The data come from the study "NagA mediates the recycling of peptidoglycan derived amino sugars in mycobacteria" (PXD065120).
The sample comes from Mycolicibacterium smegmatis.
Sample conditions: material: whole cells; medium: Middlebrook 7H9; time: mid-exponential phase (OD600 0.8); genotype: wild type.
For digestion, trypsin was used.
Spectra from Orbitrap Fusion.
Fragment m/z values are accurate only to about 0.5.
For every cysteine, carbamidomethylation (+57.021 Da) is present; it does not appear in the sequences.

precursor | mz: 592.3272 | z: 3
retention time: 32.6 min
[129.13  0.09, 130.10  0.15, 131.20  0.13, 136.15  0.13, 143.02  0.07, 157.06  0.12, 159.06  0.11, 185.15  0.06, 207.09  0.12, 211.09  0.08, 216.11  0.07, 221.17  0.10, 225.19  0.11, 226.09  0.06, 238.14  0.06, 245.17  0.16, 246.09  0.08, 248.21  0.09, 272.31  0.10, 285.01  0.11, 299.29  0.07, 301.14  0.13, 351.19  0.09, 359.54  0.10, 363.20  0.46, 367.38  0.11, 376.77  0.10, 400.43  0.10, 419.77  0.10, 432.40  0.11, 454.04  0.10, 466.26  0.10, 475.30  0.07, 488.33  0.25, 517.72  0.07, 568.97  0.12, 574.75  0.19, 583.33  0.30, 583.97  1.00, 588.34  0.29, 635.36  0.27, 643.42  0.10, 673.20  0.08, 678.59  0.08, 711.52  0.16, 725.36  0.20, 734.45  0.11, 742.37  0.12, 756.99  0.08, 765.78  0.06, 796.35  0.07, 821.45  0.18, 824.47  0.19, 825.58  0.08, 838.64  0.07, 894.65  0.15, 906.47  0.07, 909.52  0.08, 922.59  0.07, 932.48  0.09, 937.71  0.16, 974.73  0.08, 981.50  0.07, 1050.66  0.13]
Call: AADRPTVLLLHGGGQNR
Est. probability: 90%
Runners-up: none found
Mass error: -0.0 ppm
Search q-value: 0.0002
Species: Mycolicibacterium smegmatis
Neutral mass: 1773.960 Da
Fragment annotation: 588.34: y6; 725.36: y7; 363.20: y7++; 838.64: y8; 419.77: y8++; 568.97: y16+++; 143.02: b2; 711.52: b7; 824.47: b8; 937.71: b9; 1050.66: b10; 821.45: y8-NH3; 825.58: b8 M+1